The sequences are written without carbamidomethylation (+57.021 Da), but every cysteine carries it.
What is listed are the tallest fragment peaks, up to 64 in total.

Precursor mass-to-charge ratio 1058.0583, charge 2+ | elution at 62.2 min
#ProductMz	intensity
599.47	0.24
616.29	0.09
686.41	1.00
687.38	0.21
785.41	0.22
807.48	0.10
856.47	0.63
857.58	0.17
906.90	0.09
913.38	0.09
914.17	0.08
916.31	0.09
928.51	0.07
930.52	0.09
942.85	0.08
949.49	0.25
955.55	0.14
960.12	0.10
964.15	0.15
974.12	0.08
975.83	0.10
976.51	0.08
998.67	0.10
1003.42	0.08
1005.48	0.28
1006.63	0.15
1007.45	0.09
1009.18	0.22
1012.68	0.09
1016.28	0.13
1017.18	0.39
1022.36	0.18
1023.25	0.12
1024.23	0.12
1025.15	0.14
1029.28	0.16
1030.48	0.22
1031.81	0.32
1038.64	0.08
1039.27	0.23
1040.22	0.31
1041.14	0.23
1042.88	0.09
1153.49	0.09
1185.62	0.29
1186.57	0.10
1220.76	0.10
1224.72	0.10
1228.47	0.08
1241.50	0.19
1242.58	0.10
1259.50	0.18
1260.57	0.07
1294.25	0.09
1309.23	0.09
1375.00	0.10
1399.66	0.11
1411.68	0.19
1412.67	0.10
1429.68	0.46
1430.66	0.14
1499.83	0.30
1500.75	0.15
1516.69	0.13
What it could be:
1. GCPTTVTNVETVAVSPTILR [very likely]
Calculated monoisotopic mass: 2114.1042 Da
Precursor mass error: -1.0 ppm
Intensity explained: 49%
Backbone bonds with an ion: 8 of 19
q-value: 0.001
Observed mass: 2114.102 Da
Cleavage: one end was not made by the enzyme
Residues the ladder does not order: G1-C2, P3-V6, T7-V9, E10-T11, P16-R20
Annotation:
599.47: y5
686.41: y6
785.41: y7
856.47: y8
955.55: y9
1185.62: y11
1499.83: y14
949.49: y18(2+)
616.29: b6
930.52: b9
1259.50: b12
1429.68: b14
1516.69: b15
1038.64: y10-18
913.38: b9-17
1241.50: b12-18
1411.68: b14-18
687.38: y6 M+1
857.58: y8 M+1
1186.57: y11 M+1
1260.57: b12 M+1
1430.66: b14 M+1
1500.75: y14 M+1

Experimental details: Proteolytic enzyme: trypsin. Frag. method: CID. MS2 resolution: low (0.5 m/z tolerance).